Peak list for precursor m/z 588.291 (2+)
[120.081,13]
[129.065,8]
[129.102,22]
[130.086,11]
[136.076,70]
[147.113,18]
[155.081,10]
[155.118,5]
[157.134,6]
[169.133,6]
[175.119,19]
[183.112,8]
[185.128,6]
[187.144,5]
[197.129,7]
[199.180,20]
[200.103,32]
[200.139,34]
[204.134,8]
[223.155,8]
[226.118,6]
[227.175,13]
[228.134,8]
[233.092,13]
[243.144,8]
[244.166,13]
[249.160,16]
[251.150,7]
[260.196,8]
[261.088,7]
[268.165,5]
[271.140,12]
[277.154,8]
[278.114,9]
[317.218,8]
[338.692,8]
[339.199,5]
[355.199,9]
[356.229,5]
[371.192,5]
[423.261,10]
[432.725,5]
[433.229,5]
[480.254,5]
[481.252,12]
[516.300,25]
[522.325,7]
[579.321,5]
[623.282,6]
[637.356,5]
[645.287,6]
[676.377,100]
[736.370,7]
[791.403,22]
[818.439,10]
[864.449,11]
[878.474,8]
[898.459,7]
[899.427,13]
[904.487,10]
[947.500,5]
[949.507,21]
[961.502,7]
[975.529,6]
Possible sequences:
- YNNFDVYIK [99%]
PTMs: none; Calculated mass: 1174.5659 Da; Bonds covered: 6 of 8; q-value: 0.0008; From protein: Transmembrane protein 250 (TMEM250, H0YL14); Order not fixed by the main ion series: Y1-N2, N3-F4
Assignments:
* 136.076 = immonium Y
* 129.102 = y1-H2O
* 147.113 = y1
* 120.081 = immonium F
* 130.086 = y1-NH3
* 423.261 = y3
* 278.114 = b2
* 260.196 = y2
* 522.325 = y4
* 898.459 = y7
* 261.088 = b2-NH3
* 637.356 = y5

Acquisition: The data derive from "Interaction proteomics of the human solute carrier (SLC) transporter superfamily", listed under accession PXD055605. The origin of the sample is Homo sapiens. Protease for the digest: trypsin. Run on Q Exactive, fragmented with HCD.